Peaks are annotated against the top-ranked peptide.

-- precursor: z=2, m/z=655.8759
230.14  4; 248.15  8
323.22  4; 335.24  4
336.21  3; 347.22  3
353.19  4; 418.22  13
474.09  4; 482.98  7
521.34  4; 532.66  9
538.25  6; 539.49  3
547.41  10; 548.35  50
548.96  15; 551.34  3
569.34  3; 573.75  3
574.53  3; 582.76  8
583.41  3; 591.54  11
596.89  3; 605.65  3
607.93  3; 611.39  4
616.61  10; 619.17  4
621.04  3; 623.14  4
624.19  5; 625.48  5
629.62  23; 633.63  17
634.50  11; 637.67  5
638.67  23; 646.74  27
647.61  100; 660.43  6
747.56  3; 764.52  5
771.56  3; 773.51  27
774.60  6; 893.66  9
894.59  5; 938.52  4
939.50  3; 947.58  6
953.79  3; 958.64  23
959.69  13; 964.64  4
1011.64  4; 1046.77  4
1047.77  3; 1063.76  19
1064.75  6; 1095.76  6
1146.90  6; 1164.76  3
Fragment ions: y(2) at 248.15 | y(3) at 347.22 | y(4) at 418.22 | y(5) at 547.41 | y(6) at 660.43 | y(7) at 773.51 | y(8) at 958.64 | y(9) at 1095.76 | y(9)^2 at 548.35 | b(3) at 353.19 | b(4) at 538.25 | b(6) at 764.52 | b(7) at 893.66 | b(8) at 964.64 | b(9) at 1063.76 | b(9)^2 at 532.66 | b(10) at 1164.76 | y(2)-H2O at 230.14 | b(3)-H2O at 335.24 | b(4)-NH3 at 521.34 | b(6)-NH3 at 747.56 | b(8)-NH3 at 947.58 | prec-H2O^2 at 646.74 | y(7) iso1 at 774.60 | b(7) iso1 at 894.59 | y(8) iso1 at 959.69 | b(9) iso1 at 1064.75
Proposed sequence: TNHK[+57.0215]LIEAVTK (high, 90%)
Cleavages seen: 9 of 10
Precursor neutral mass: 1309.737 Da

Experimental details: The sample material stems from Staphylococcus aureus subsp. aureus str. Newman. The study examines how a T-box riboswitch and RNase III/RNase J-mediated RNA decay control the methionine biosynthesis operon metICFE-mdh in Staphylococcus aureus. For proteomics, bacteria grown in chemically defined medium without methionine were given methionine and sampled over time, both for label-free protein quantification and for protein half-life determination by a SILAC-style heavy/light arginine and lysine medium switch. Experimental condition: strain: Newman; material: cells; medium: chemically defined medium without methionine; treatment: methionine addition after methionine deprivation; dose: 10 mM methionine; time: 60 min after methionine addition; method: Orbitrap Elite, label-free. Peptides were generated by digestion with trypsin. The data were collected using CID fragmentation. Fragment masses are of low resolution, good to about 0.5 m/z.